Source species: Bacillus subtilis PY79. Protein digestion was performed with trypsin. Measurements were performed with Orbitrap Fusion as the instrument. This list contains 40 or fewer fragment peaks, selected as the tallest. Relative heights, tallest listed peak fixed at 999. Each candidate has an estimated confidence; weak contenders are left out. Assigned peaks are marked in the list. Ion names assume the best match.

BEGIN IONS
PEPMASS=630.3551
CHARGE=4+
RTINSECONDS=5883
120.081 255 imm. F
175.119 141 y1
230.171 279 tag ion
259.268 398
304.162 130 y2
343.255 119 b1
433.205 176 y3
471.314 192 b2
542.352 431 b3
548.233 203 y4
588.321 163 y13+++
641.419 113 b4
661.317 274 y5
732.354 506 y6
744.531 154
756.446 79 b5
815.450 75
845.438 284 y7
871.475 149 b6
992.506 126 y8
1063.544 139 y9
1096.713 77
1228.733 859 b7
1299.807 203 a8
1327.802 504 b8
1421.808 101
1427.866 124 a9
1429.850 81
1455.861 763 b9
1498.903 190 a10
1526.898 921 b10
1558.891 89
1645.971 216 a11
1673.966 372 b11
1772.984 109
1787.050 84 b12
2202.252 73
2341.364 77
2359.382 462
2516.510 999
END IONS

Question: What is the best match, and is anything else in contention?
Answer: [TMT6plex]-IQAVDDK[TMT6plex]VQAFLALDEER
Est. probability: 99%
Next best: nothing close